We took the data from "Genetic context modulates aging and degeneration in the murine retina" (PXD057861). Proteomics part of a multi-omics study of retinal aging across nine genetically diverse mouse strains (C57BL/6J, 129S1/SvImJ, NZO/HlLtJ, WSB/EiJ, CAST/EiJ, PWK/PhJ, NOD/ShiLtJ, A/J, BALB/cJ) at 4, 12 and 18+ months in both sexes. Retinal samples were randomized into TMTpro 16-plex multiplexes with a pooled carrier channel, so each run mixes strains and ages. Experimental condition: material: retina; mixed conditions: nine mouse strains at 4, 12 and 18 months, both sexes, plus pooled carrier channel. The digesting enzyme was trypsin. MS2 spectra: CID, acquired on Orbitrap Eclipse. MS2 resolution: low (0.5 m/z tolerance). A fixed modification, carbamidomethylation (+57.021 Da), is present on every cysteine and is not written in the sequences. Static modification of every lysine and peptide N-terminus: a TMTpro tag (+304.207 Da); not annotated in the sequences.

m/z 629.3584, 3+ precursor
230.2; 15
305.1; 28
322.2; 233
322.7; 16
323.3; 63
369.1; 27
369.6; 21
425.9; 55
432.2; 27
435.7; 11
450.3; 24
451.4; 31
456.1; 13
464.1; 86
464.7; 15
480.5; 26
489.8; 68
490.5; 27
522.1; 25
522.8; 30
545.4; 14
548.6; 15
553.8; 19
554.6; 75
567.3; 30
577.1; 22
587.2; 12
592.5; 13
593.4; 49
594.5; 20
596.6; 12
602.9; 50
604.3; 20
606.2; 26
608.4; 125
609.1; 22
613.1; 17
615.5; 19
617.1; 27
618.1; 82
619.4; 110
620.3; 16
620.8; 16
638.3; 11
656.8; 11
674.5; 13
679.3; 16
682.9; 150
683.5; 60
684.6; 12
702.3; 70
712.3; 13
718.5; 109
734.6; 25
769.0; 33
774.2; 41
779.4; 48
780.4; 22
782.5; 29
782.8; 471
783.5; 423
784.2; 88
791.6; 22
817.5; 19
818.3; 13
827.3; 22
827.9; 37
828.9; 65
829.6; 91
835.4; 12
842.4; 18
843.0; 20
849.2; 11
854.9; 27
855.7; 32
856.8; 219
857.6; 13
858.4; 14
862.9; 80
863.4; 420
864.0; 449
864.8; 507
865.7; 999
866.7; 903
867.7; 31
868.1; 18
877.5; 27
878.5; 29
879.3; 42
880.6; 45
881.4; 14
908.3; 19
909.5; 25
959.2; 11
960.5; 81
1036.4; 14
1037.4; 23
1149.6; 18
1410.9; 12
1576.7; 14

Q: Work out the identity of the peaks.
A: 322.2 -> y2, 451.4 -> y3, 522.1 -> y4, 779.4 -> y6, 425.9 -> b2++, 489.8 -> b3++, 618.1 -> b5++, 682.9 -> b6++, 718.5 -> b7++, 782.8 -> b8++, 856.8 -> b9++, 305.1 -> y2-NH3, 960.5 -> b3-H2O, 780.4 -> y6 iso1

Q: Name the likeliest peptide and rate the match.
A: KLQEQEAEFR
Estimated confidence: 0.99

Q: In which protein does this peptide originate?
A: Rootletin (Crocc, Q8CJ40), residues 1352 to 1361.

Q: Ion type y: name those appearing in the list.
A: y2, y3, y4 and y6.